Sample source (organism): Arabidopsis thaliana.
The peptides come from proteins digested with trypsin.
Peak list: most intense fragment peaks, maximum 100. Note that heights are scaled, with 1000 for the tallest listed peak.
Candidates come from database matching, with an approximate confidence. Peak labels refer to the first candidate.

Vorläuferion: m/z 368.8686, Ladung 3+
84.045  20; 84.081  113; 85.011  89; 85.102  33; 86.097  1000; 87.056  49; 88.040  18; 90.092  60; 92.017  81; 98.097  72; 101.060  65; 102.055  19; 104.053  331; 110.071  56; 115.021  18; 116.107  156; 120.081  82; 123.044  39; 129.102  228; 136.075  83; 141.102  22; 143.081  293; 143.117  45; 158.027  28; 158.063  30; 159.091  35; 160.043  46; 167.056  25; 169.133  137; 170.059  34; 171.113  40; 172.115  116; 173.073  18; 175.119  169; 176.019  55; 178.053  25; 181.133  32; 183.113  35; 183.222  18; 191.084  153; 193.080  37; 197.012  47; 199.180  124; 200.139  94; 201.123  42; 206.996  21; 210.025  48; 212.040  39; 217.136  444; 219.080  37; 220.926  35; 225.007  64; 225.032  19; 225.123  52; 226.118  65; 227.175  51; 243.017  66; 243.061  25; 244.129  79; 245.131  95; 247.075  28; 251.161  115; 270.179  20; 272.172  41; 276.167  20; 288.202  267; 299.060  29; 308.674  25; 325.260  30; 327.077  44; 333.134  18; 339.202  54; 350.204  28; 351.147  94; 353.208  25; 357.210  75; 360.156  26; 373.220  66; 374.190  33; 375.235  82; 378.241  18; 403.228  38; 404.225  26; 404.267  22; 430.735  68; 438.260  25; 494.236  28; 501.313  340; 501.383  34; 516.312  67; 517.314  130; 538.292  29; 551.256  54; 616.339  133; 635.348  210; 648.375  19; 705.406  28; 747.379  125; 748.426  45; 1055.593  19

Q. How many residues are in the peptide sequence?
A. It has 9 residues.

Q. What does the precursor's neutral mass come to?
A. It is 1103.584 Da, since (m/z − 1.00728) × 3 gives that value.

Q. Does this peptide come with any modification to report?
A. Modifications to report: none.

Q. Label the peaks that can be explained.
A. 86.097 is imm. L/I; 217.136 is a2; 501.313 is y4; 104.053 is imm. M; 175.119 is y1; 616.339 is y5; 747.379 is y6; 251.161 is y4^2; 84.081 is imm. K-NH3; 245.131 is b2; 430.735 is y7^2; 374.190 is y6^2; 360.156 is int. LMD; 308.674 is y5^2; 88.040 is imm. D

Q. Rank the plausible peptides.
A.
1. MLLMDPTKR 99%

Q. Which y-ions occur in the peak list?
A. y1, y4, y5, y6 and y7.

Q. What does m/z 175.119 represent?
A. The ion at m/z 175.119 is y1, corresponding to the last residue (R), charge 1+.

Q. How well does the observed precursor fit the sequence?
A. From the calculated m/z, 368.8683, an error of +0.8 ppm follows.